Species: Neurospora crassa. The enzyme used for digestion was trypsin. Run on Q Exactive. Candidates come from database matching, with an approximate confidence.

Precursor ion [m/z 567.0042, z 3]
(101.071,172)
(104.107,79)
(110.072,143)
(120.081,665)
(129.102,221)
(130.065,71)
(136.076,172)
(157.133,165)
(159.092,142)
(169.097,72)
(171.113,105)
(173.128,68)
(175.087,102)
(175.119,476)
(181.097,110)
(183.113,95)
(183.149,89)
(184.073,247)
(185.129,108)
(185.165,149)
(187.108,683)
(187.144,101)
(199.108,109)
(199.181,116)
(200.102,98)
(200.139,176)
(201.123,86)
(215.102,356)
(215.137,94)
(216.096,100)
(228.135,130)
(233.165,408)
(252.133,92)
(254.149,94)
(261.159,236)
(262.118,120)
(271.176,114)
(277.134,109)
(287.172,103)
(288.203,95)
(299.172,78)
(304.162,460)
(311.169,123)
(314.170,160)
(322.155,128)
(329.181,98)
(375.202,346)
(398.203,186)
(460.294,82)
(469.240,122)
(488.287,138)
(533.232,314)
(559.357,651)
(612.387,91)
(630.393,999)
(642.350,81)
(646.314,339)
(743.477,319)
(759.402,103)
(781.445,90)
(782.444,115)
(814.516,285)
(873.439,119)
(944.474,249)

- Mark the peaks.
  175.119 y1 +R, 288.203 y2 +I, 559.357 y5 +GTL, 630.393 y6 +A, 743.477 y7 +I, 814.516 y8 +A, 261.159 b2 +LF, 375.202 b3 +N, 488.287 b4 +L, 271.176 y2-17, 612.387 y6-18, 233.165 a2, 460.294 a4, 398.203 internal PTAQ, 469.240 internal PTAQA, 101.071 Q immonium, 120.081 F immonium

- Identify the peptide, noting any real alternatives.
  LFNLPTAQAIAGTLIR (0.99)

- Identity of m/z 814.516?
  For m/z 814.516, the assignment is y8: the last 8 residues (AIAGTLIR), charge 1+.

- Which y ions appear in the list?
  y1, y2, y5, y6, y7 and y8.

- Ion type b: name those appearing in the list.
  b2, b3 and b4.

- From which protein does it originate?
  Calmodulin (NCU09871, Q7S5W4), residues 91 to 106.